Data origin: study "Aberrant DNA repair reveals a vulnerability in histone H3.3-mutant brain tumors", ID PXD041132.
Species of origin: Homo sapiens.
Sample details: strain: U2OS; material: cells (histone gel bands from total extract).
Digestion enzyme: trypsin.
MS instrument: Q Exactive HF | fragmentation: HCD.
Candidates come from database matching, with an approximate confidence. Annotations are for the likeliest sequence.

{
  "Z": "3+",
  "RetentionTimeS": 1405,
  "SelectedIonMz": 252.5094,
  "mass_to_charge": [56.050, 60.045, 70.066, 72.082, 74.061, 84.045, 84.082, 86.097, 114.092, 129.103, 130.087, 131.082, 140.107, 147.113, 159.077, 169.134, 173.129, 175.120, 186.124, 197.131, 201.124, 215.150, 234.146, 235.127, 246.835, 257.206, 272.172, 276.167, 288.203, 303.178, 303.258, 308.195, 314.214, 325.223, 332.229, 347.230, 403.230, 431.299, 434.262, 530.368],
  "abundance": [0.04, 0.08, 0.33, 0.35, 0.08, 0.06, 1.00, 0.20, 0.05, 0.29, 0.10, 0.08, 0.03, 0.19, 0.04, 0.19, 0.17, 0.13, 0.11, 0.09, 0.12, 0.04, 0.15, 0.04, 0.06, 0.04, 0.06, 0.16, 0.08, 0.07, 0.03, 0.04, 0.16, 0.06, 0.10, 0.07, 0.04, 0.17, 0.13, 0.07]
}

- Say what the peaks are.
  70.066 P immonium; 72.082 V immonium; 74.061 y1^2; 84.082 K-NH3 immonium; 129.103 y1-H2O; 130.087 y1-NH3; 147.113 y1; 246.835 parent-NH3^3; 308.195 b3-NH3; 314.214 y6^2; 325.223 b3; 332.229 y3; 431.299 y4; 530.368 y5

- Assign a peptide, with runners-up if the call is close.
  KPVVGKK, probability 98%

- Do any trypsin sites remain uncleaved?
  The sequence shows 1: after K6.

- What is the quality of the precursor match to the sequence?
  Since the calculated m/z is 252.5094, the error works out to -0.2 ppm.

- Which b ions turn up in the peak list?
  b3.

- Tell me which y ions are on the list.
  y1, y3, y4, y5 and y6.